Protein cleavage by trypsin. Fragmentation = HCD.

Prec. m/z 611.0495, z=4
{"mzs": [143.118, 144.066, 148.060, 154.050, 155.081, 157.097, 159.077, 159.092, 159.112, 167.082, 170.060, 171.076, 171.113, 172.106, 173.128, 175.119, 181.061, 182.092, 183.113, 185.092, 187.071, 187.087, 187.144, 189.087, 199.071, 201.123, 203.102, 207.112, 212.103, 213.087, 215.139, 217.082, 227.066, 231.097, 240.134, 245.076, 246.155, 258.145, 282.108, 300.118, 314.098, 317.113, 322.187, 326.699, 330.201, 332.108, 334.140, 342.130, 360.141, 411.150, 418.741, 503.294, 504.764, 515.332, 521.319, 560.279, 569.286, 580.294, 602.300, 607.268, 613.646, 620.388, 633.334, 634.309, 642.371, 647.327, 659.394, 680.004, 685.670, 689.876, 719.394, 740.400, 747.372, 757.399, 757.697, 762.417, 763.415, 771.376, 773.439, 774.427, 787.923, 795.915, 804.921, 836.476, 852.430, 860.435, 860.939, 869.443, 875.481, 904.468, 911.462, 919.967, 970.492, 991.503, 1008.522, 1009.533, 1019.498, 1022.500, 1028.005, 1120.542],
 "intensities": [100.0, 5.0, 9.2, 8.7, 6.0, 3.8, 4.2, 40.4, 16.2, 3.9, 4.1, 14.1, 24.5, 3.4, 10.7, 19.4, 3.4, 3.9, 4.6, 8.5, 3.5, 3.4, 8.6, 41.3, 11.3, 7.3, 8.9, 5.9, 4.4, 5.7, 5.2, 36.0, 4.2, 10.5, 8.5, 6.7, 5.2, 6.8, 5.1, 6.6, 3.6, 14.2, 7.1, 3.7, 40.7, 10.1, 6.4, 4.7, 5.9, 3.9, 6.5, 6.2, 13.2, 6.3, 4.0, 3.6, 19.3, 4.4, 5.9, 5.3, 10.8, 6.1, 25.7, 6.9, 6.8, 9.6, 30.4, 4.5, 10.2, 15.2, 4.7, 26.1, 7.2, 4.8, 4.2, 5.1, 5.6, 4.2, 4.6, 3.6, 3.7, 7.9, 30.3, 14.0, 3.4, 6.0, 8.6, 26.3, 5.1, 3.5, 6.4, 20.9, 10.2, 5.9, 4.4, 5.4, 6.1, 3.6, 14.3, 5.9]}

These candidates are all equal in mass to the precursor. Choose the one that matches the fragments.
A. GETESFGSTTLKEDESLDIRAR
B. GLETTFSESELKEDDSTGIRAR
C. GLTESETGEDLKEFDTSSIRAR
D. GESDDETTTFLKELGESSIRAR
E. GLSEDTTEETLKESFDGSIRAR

Answer: E (GLSEDTTEETLKESFDGSIRAR).

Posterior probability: 0.99
Fragment annotation: y1 = 175.119, y2 = 246.155, y6 = 659.394, y6++ = 330.201, y7 = 774.427, y9 = 1008.522, y9++ = 504.764, y10++ = 569.286, y11++ = 633.334, y12++ = 689.876, y13++ = 740.400, y14++ = 804.921, y15++ = 869.443, y16++ = 919.967, y16+++ = 613.646, y17++ = 970.492, y17+++ = 647.327, y18++ = 1028.005, y18+++ = 685.670, y20+++ = 757.697, b2 = 171.113, b3 = 258.145, y6-NH3 = 642.371, y7-NH3 = 757.399, y8-NH3 = 904.468, y9-NH3 = 991.503, y10-NH3 = 1120.542, y10-H2O++ = 560.279, y14-H2O++ = 795.915, y15-H2O++ = 860.435, y18-NH3++ = 1019.498, b3-H2O = 240.134, a2 = 143.118, int(LS-CO) = 173.128, int(LS-H2O) = 183.113, int(TT-H2O) = 185.092, int(TL-CO) = 187.144, int(SE-CO) = 189.087, int(SE-H2O) = 199.071, int(LS) = 201.123, int(TT) = 203.102, int(TE-H2O) = 213.087, int(TL) = 215.139, int(SE) = 217.082, int(ED-H2O) = 227.066, int(TE) = 231.097, int(ED) = 245.076, int(SED-H2O) = 314.098, int(SED) = 332.108, int(TEE-H2O) = 342.130, int(TEE) = 360.141, y15-H2O++ iso1 = 860.939, y9 iso1 = 1009.533